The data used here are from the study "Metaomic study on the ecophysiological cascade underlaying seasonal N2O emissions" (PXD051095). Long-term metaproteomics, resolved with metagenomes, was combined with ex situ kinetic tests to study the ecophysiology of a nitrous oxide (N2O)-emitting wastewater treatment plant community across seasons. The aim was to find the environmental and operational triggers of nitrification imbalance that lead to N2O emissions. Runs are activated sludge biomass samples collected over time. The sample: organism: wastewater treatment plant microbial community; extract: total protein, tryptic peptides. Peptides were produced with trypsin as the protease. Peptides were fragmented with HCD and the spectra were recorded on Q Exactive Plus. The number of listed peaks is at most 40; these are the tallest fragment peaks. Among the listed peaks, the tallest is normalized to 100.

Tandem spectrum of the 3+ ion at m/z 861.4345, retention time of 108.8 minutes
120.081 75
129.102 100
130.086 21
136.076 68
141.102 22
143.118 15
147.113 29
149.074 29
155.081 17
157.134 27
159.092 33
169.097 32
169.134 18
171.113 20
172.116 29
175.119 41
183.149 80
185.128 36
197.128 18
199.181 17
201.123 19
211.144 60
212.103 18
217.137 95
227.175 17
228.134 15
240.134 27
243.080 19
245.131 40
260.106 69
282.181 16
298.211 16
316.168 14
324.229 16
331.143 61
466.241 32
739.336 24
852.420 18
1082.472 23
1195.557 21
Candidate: MQALLAEKPTSNDYLALDQFWK
Match confidence: tentative
Precursor neutral mass: 2581.282 Da
Annotation: 120.081 imm F, 129.102 y1-H2O, 130.086 y1-NH3, 136.076 imm Y, 147.113 y1, 159.092 imm W, 243.080 b2-NH3, 260.106 b2, 298.211 ALL internal, 316.168 y2-NH3, 331.143 b3